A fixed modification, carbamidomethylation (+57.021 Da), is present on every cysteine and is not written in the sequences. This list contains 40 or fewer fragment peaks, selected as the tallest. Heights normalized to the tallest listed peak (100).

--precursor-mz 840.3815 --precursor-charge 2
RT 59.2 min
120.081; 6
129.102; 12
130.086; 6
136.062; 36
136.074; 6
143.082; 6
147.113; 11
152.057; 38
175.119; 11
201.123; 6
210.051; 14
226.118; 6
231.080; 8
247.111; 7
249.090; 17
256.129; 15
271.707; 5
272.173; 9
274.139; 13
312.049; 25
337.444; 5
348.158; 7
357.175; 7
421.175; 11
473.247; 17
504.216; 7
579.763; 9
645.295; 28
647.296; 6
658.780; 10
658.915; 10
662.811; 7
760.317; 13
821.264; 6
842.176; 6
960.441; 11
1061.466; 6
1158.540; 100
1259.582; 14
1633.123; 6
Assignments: 175.12 -> y1, 201.12 -> internal SL, 231.08 -> internal M[Oxidation]T-H2O, 247.11 -> internal VM[Oxidation], 249.09 -> internal M[Oxidation]T, 256.13 -> b3-H2O, 272.17 -> y2, 274.14 -> b3, 348.16 -> internal VM[Oxidation]T, 357.18 -> b4-CH4SO, 421.18 -> b4, 473.25 -> y4, 504.22 -> b5-H2O, 579.76 -> y11 2+, 645.30 -> y6, 760.32 -> y7, 960.44 -> y9, 1061.47 -> y10, 1158.54 -> y11, 1259.58 -> y12
ID: SSVM[Oxidation]TPTSLDGDNSPR
Reliability: very strong, 99%
Could also be: none in contention
Modified residues: oxidation on M4
Theoretical neutral mass: 1678.7468 Da
Error: +1.0 ppm
Share of listed intensity explained: 58%
Bonds covered: 10 of 15
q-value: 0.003
Organism: Caenorhabditis elegans
Stretches of unproven order: S1-V3, S8-L9, G11-D12, N13-S14

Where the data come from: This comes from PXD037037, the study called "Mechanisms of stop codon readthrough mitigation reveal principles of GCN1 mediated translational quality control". Species listed for the study: Caenorhabditis elegans and Homo sapiens. Digestion of the proteins employed trypsin. For these measurements the instrument was Q Exactive HF and fragmentation was done by HCD.